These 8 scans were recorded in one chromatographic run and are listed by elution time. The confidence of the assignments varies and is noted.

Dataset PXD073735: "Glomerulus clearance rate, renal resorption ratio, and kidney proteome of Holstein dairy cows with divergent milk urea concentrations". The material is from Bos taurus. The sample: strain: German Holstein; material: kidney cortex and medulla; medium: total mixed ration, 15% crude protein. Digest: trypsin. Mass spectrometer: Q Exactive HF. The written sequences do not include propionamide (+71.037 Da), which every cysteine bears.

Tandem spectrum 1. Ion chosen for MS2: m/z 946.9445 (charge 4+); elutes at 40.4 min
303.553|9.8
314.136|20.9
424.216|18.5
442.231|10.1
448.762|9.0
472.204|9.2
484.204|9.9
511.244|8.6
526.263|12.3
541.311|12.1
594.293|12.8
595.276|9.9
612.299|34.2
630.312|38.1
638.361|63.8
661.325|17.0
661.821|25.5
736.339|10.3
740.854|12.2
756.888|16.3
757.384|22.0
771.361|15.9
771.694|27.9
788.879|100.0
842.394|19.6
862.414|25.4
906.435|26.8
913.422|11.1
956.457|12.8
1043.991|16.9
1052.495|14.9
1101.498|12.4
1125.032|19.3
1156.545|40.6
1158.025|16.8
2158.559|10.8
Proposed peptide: TSPGTSVPSEASPTATPESSTSFPSAPASGM(+15.99)SHPPPTAR as its M+2 isotope
Confidence: toss-up, 60%
Next best: -
Peak assignments:
303.553|9.8 ?
314.136|20.9 int(PSE)
424.216|18.5 ?
442.231|10.1 int(PGTSV)
448.762|9.0 ?
472.204|9.2 int(PSEAS)
484.204|9.9 ?
511.244|8.6 ?
526.263|12.3 y16³⁺
541.311|12.1 y5
594.293|12.8 ?
595.276|9.9 ?
612.299|34.2 b7-H2O
630.312|38.1 b7
638.361|63.8 y6
661.325|17.0 y13²⁺
661.821|25.5 y13²⁺+i
736.339|10.3 ?
740.854|12.2 ?
756.888|16.3 y16-CH4SO²⁺
757.384|22.0 y16-CH4SO²⁺+i
771.361|15.9 y23³⁺
771.694|27.9 y23³⁺+i
788.879|100.0 y16²⁺
842.394|19.6 ?
862.414|25.4 y17²⁺
906.435|26.8 ?
913.422|11.1 ?
956.457|12.8 y19²⁺
1043.991|16.9 ?
1052.495|14.9 ?
1101.498|12.4 b12
1125.032|19.3 ?
1156.545|40.6 y23²⁺
1158.025|16.8 ?
2158.559|10.8 ?

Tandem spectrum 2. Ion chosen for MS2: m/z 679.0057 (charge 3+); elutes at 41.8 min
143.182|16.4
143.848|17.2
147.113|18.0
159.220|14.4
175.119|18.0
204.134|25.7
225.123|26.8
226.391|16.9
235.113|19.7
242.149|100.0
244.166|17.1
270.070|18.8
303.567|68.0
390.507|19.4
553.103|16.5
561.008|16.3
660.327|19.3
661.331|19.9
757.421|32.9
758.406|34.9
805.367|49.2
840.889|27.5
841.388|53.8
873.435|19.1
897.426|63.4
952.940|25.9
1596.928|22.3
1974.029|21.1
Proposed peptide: LQIASDENYKDPTN(+0.98)LQGK
Confidence: toss-up, 45%
Next best: LQIASDENYKDPTNLQ(+0.98)GK - long shot, 35%
Peak assignments (first sequence):
143.182|16.4 ?
143.848|17.2 ?
147.113|18.0 y1
159.220|14.4 ?
175.119|18.0 ?
204.134|25.7 y2
225.123|26.8 b2-NH3
226.391|16.9 ?
235.113|19.7 ?
242.149|100.0 b2
244.166|17.1 ?
270.070|18.8 ?
303.567|68.0 ?
390.507|19.4 ?
553.103|16.5 ?
561.008|16.3 ?
660.327|19.3 ?
661.331|19.9 ?
757.421|32.9 ?
758.406|34.9 y7
805.367|49.2 y14²⁺
840.889|27.5 y15²⁺
841.388|53.8 y15²⁺+i
873.435|19.1 y8
897.426|63.4 y16²⁺
952.940|25.9 y17-NH3²⁺
1596.928|22.3 ?
1974.029|21.1 ?

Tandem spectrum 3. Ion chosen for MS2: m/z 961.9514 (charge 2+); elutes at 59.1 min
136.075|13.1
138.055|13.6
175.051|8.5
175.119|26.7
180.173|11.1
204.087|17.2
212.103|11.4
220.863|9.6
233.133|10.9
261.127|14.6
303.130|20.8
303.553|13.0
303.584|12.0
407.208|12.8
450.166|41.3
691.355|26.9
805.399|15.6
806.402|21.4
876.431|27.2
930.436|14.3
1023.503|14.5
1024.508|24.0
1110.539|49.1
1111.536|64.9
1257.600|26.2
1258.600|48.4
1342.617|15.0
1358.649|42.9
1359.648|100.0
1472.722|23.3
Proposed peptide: SSQM(+15.99)ITFSFANGGVATMR as its M+2 isotope
Confidence: near certain, 99%
Next best: -
Peak assignments:
136.075|13.1 ?
138.055|13.6 ?
175.051|8.5 ?
175.119|26.7 y1
180.173|11.1 ?
204.087|17.2 ?
212.103|11.4 ?
220.863|9.6 ?
233.133|10.9 int(M(+15.99)I-CO)
261.127|14.6 int(M(+15.99)I)
303.130|20.8 b3
303.553|13.0 ?
303.584|12.0 ?
407.208|12.8 y3
450.166|41.3 b4
691.355|26.9 y7
805.399|15.6 y8
806.402|21.4 y8+i
876.431|27.2 y9
930.436|14.3 ?
1023.503|14.5 y10
1024.508|24.0 y10+i
1110.539|49.1 y11
1111.536|64.9 y11+i
1257.600|26.2 y12
1258.600|48.4 y12+i
1342.617|15.0 ?
1358.649|42.9 y13
1359.648|100.0 y13+i
1472.722|23.3 ?

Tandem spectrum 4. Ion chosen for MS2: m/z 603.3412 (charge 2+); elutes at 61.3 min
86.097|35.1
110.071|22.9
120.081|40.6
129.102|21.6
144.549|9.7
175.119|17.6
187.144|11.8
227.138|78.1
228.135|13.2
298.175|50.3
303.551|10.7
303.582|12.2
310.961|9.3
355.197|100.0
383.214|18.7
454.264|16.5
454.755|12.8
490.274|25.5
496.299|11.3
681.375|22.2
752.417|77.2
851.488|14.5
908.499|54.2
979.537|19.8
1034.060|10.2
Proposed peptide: (+27.99)-VVAGVANALAHR
Confidence: very likely, 90%
Next best: -
Peak assignments:
86.097|35.1 imm(L/I)
110.071|22.9 imm(H)
120.081|40.6 ?
129.102|21.6 ?
144.549|9.7 ?
175.119|17.6 y1
187.144|11.8 ?
227.138|78.1 b2
228.135|13.2 int(VAG)
298.175|50.3 b3
303.551|10.7 ?
303.582|12.2 ?
310.961|9.3 ?
355.197|100.0 b4
383.214|18.7 y3
454.264|16.5 b5
454.755|12.8 y9²⁺
490.274|25.5 y10²⁺
496.299|11.3 y4
681.375|22.2 y6
752.417|77.2 y7
851.488|14.5 y8
908.499|54.2 y9
979.537|19.8 y10
1034.060|10.2 ?

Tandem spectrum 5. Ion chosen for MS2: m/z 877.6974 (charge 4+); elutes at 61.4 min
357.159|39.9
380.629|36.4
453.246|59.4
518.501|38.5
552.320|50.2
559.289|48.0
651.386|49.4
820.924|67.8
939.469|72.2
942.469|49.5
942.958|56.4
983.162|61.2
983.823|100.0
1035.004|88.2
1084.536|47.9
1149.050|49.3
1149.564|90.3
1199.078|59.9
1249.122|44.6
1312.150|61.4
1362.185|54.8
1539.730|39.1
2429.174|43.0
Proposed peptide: WSTALPQVQVVEVGQEGGPYDKDNALIQHAGAK as its M+2 isotope
Confidence: toss-up, 50%
Next best: -
Peak assignments:
357.159|39.9 b3-H2O
380.629|36.4 ?
453.246|59.4 int(PQVQ)
518.501|38.5 ?
552.320|50.2 ?
559.289|48.0 b5
651.386|49.4 ?
820.924|67.8 y15²⁺
939.469|72.2 ?
942.469|49.5 y18²⁺
942.958|56.4 ?
983.162|61.2 y28³⁺
983.823|100.0 ?
1035.004|88.2 y20²⁺
1084.536|47.9 y21²⁺
1149.050|49.3 y22²⁺
1149.564|90.3 ?
1199.078|59.9 ?
1249.122|44.6 ?
1312.150|61.4 y25²⁺
1362.185|54.8 ?
1539.730|39.1 ?
2429.174|43.0 ?

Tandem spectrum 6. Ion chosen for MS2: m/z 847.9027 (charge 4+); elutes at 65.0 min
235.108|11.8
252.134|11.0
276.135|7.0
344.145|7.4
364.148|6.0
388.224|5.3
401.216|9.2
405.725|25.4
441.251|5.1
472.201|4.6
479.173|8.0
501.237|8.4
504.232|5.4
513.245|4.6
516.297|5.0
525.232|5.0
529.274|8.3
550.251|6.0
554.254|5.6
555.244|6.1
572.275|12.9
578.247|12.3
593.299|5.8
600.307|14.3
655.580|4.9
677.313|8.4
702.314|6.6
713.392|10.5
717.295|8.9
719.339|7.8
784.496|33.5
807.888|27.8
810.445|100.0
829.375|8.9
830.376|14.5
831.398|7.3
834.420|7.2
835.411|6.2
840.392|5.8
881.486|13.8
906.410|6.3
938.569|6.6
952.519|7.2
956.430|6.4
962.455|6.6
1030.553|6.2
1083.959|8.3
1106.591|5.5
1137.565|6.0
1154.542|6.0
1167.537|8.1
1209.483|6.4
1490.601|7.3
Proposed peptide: AYEDVVDDGGELM(+15.99)EERPPFPATAAPLAQPER as its M+2 isotope
Confidence: very likely, 85%
Next best: -
Peak assignments:
235.108|11.8 b2
252.134|11.0 ?
276.135|7.0 ?
344.145|7.4 int(EDV)
364.148|6.0 b3
388.224|5.3 ?
401.216|9.2 y3
405.725|25.4 y7²⁺
441.251|5.1 y8²⁺
472.201|4.6 ?
479.173|8.0 b4
501.237|8.4 ?
504.232|5.4 ?
513.245|4.6 ?
516.297|5.0 ?
525.232|5.0 ?
529.274|8.3 y4
550.251|6.0 a5
554.254|5.6 ?
555.244|6.1 ?
572.275|12.9 ?
578.247|12.3 b5
593.299|5.8 ?
600.307|14.3 y5
655.580|4.9 ?
677.313|8.4 b6
702.314|6.6 ?
713.392|10.5 y6
717.295|8.9 ?
719.339|7.8 ?
784.496|33.5 ?
807.888|27.8 ?
810.445|100.0 y7
829.375|8.9 ?
830.376|14.5 ?
831.398|7.3 parent-CH4SO⁴⁺
834.420|7.2 ?
835.411|6.2 ?
840.392|5.8 ?
881.486|13.8 y8
906.410|6.3 ?
938.569|6.6 ?
952.519|7.2 y9
956.430|6.4 ?
962.455|6.6 ?
1030.553|6.2 ?
1083.959|8.3 ?
1106.591|5.5 y11-H2O
1137.565|6.0 ?
1154.542|6.0 ?
1167.537|8.1 b21²⁺
1209.483|6.4 ?
1490.601|7.3 ?

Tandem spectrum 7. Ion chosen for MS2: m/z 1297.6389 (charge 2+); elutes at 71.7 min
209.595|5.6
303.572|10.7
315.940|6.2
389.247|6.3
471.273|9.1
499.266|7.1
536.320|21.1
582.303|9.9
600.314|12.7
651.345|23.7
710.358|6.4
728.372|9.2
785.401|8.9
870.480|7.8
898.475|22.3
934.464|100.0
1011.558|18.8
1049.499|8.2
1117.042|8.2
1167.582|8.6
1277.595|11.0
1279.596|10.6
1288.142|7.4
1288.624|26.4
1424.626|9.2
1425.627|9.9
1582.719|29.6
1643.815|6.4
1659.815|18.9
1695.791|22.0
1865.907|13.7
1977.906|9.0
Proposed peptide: FLTHTQGLLGTFNNDPADDFTLR as its M+1 isotope
Confidence: near certain, 99%
Next best: -
Peak assignments:
209.595|5.6 ?
303.572|10.7 ?
315.940|6.2 ?
389.247|6.3 y3
471.273|9.1 a4
499.266|7.1 b4
536.320|21.1 y4
582.303|9.9 b5-H2O
600.314|12.7 b5
651.345|23.7 y5
710.358|6.4 b6-H2O
728.372|9.2 b6
785.401|8.9 b7
870.480|7.8 a8
898.475|22.3 b8
934.464|100.0 y8
1011.558|18.8 b9
1049.499|8.2 y9
1117.042|8.2 ?
1167.582|8.6 ?
1277.595|11.0 y11
1279.596|10.6 ?
1288.142|7.4 parent-H2O²⁺
1288.624|26.4 parent-NH3²⁺
1424.626|9.2 y12
1425.627|9.9 y12+i
1582.719|29.6 y14
1643.815|6.4 ?
1659.815|18.9 b15
1695.791|22.0 y15
1865.907|13.7 y17
1977.906|9.0 ?

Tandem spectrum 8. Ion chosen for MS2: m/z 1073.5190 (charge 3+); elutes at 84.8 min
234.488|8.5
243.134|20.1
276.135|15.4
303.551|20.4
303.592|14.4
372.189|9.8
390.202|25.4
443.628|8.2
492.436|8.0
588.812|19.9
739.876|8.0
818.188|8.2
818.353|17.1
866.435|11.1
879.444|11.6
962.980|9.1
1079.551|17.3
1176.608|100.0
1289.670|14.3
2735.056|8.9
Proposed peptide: ELFLPECQYWGSEFQLPTLDFEDVLK as its M+1 isotope
Confidence: toss-up, 60%
Next best: -
Peak assignments:
234.488|8.5 ?
243.134|20.1 b2
276.135|15.4 int(FQ)
303.551|20.4 ?
303.592|14.4 ?
372.189|9.8 b3-H2O
390.202|25.4 b3
443.628|8.2 ?
492.436|8.0 ?
588.812|19.9 y10²⁺
739.876|8.0 ?
818.188|8.2 ?
818.353|17.1 ?
866.435|11.1 ?
879.444|11.6 ?
962.980|9.1 ?
1079.551|17.3 y9
1176.608|100.0 y10
1289.670|14.3 ?
2735.056|8.9 ?